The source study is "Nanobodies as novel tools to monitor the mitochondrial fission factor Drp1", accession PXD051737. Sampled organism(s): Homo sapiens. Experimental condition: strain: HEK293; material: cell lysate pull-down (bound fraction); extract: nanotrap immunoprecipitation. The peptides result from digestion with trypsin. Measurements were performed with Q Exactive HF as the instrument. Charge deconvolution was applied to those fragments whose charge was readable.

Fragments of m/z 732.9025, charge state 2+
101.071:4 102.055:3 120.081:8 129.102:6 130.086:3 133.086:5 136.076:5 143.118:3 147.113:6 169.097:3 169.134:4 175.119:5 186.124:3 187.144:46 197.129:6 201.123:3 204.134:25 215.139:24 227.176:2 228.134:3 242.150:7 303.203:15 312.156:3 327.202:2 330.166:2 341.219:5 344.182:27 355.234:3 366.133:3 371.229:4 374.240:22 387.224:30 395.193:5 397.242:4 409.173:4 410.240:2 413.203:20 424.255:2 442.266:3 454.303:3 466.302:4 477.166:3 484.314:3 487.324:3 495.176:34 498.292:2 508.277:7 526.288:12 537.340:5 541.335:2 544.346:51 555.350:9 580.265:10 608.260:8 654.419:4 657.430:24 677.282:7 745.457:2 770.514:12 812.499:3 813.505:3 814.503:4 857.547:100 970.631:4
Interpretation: TIEC[Trioxidation]ISLIGLAVGK [90%]
Mods: trioxidation on C4
Formula: C63H113N15O22S
Backbone bonds with an ion: 12 of 13
Source protein: Importin-5 (IPO5, O00410)
Position in protein: 557-570
Assigned peaks:
101.071 4 ?
102.055 3 imm(E)
120.081 8 ?
129.102 6 y1-H2O
130.086 3 y1-NH3
133.086 5 ?
136.076 5 ?
143.118 3 ?
147.113 6 y1
169.097 3 ?
169.134 4 ?
175.119 5 ?
186.124 3 y2-H2O
187.144 46 a2
197.129 6 b2-H2O
201.123 3 IS internal
204.134 25 y2
215.139 24 b2
227.176 2 LI internal
228.134 3 AVG internal
242.150 7 GLA internal
303.203 15 y3
312.156 3 ?
327.202 2 ?
330.166 2 ?
341.219 5 GLAV internal
344.182 27 b3
355.234 3 IGLA internal
366.133 3 ?
371.229 4 SLIG internal
374.240 22 y4
387.224 30 ?
395.193 5 ?
397.242 4 ?
409.173 4 ?
410.240 2 ?
413.203 20 ?
424.255 2 ?
442.266 3 ?
454.303 3 ?
466.302 4 ?
477.166 3 b4-H2O
484.314 3 ?
487.324 3 y5
495.176 34 b4
498.292 2 ?
508.277 7 ?
526.288 12 ?
537.340 5 ?
541.335 2 ?
544.346 51 y6
555.350 9 ?
580.265 10 a5
608.260 8 b5
654.419 4 ?
657.430 24 y7
677.282 7 b6-H2O
745.457 2 ?
770.514 12 y8
812.499 3 ?
813.505 3 ?
814.503 4 ?
857.547 100 y9
970.631 4 y10